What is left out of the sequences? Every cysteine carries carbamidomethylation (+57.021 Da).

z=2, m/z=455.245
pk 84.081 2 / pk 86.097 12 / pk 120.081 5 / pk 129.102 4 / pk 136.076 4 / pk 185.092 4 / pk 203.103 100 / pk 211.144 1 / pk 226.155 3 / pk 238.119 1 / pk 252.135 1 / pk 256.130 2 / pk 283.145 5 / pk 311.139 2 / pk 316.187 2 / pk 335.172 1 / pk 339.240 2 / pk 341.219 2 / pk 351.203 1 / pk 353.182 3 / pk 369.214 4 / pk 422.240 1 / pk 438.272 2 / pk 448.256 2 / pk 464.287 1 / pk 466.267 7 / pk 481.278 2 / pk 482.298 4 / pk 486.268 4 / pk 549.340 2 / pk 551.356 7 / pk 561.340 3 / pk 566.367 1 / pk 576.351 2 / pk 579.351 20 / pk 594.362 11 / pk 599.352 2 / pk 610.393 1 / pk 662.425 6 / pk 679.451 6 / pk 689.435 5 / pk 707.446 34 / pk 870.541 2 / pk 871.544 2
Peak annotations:
y4 486.268
y5 +L 599.352
b2 +FY 311.139
y1-H2O 129.102
a2 283.145
immonium K-NH3 84.081
immonium L/I 86.097
immonium F 120.081
immonium Y 136.076
Suggested sequence: FYLPNQK
P(correct): 0.25
Could also be: anything else (0.75)
Measured neutral mass: 908.475 Da

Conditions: Sample organism: Homo sapiens. The sample: material: cell lysate affinity pull-down; extract: anti-HA pull-down. Digest: trypsin. The instrument in this experiment was Orbitrap Fusion Lumos; ions were fragmented by HCD.